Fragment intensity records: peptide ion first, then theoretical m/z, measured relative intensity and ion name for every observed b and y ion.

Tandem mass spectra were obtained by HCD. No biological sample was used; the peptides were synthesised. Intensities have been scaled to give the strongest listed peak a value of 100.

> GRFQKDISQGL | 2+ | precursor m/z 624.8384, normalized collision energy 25
	132.102(9) y1
	189.123(12) y2
	214.130(10) b2
	317.182(31) y3
	404.214(39) y4
	489.257(29) b4
	517.298(22) y5
	530.780(100) b9++
	559.291(55) b10++
	596.328(8) y10++
	617.352(53) b5
	632.325(12) y6
	732.379(59) b6
	760.420(15) y7
	845.463(77) b7
	932.495(45) b8
	1060.553(9) b9

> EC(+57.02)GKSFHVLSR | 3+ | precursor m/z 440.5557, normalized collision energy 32
	175.119(21) y1
	237.655(1) y4++
	262.151(20) y2
	290.081(4) b2
	306.185(39) y5++
	375.235(100) y3
	379.719(7) y6++
	423.235(24) y7++
	474.303(99) y4
	487.283(7) y8++
	515.793(28) y9++
	595.809(8) y10++
	611.362(23) y5
	758.431(8) y6
	845.463(17) y7

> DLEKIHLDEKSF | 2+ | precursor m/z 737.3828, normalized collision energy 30
	166.086(10) y1
	229.118(33) b2
	253.118(27) y2
	358.161(28) b3
	381.213(19) y3
	482.759(12) b8++
	486.256(21) b4
	510.256(22) y4
	547.280(13) b9++
	558.806(18) y9++
	599.340(41) b5
	611.327(100) b10++
	623.327(36) y10++
	625.283(19) y5
	654.843(88) b11++
	679.869(18) y11++
	736.399(43) b6
	738.367(21) y6
	849.483(21) b7
	875.426(47) y7
	964.510(31) b8
	988.510(24) y8
	1093.552(31) b9
	1116.605(13) y9
	1221.647(12) b10
	1245.647(9) y10

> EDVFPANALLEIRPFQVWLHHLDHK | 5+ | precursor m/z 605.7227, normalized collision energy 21
	245.077(3) b2
	284.172(9) y2
	344.145(5) b3
	491.214(7) b4
	588.266(6) b5
	592.820(3) y9++
	609.337(13) y14+++
	652.352(48) y15+++
	659.304(6) b6
	690.046(100) y16+++
	727.741(29) y17+++
	751.420(19) y18+++
	773.346(8) b7
	783.420(2) b14++
	789.434(16) y19+++
	844.384(15) b8
	957.468(3) b9

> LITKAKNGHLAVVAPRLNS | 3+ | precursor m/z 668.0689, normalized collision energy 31
	106.050(7) y1
	227.175(39) b2
	328.223(11) b3
	482.290(33) b9++
	527.355(4) b5
	538.832(52) b10++
	574.351(52) b11++
	586.331(46) y5
	623.885(57) b12++
	657.368(57) y6
	673.419(22) b13++
	674.378(7) y13++
	708.938(13) b14++
	738.426(22) y14++
	756.436(100) y7
	773.944(37) y15++
	837.992(20) y16++
	855.505(70) y8
	888.516(76) y17++
	926.542(98) y9
	945.058(7) y18++
	963.573(7) b9
	1039.626(26) y10
	1233.706(4) y12

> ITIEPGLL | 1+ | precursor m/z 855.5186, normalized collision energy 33
	215.139(14) b2
	245.186(10) y2
	302.207(4) y3
	328.223(3) b3
	399.260(100) y4
	457.266(7) b4
	528.303(3) y5
	611.340(3) b6
	724.424(4) b7